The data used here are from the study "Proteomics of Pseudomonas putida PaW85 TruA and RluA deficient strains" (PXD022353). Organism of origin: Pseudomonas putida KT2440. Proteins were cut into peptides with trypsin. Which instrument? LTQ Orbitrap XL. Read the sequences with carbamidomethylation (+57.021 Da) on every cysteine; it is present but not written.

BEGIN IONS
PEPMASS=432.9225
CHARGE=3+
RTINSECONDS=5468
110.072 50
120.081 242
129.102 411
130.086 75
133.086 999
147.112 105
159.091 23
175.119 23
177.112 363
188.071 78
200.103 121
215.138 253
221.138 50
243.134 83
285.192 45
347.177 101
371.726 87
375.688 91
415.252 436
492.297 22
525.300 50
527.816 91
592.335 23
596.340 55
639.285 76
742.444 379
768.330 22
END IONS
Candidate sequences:
1. IEAAGLPKDALAK, probability 0.90
PTMs: none; Elemental formula: C58H101N15O18; Calculated mass: 1295.7449 Da; Share of listed intensity explained: 40%; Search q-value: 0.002; From protein: Lon protease (lon-II, Q88KI8); Protein's organism: Pseudomonas putida; Neutral mass: 1295.746 Da; Order not fixed by the main ion series: A4-L6, P7-A12
Ion assignments: y1-H2O at 129.10; y1-NH3 at 130.09; y1 at 147.11; AAG internal at 200.10; a2 at 215.14; b2 at 243.13; y7(2+) at 371.73; y10(2+) at 492.30; PKDAL internal at 525.30; y11(2+) at 527.82; y12(2+) at 592.34; PKDALA internal at 596.34; y7 at 742.44